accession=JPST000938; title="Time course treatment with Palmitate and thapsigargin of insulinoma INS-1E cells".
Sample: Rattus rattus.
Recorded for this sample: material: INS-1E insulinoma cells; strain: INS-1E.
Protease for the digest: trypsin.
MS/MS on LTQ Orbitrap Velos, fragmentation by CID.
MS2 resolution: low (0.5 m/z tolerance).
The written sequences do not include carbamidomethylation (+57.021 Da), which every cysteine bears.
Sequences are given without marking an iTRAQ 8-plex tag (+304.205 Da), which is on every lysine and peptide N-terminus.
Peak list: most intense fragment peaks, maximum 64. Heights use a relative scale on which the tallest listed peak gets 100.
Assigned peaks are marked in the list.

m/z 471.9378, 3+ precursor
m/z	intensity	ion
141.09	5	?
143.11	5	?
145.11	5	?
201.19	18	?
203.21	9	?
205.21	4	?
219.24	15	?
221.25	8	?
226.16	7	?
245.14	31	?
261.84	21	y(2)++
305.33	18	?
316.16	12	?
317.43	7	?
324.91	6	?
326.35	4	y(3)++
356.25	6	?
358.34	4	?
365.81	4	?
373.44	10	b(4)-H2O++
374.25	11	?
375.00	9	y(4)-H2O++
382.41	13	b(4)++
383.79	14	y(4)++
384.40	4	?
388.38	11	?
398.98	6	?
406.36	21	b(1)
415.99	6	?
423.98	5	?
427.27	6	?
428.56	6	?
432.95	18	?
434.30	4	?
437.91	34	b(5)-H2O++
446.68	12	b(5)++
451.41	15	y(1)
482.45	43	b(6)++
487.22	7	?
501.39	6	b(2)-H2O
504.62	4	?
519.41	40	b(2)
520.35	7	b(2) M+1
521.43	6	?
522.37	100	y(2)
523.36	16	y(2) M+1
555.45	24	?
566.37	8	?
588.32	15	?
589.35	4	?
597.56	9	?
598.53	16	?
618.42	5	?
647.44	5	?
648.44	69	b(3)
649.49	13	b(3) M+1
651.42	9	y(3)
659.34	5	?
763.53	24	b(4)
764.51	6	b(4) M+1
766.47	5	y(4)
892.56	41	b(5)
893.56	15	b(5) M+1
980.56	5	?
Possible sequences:
- TLEDEAK (very strong)
Modifications: only the fixed ones | Elemental formula: C47[13C]14H104N14[15N]2O21 | Calculated monoisotopic mass: 1412.7972 Da | Bond coverage: 6 of 6 | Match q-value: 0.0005 | Protein match: Myosin-9 (Myh9, Q62812) | Location: 1175-1181 | Order taken from the database: none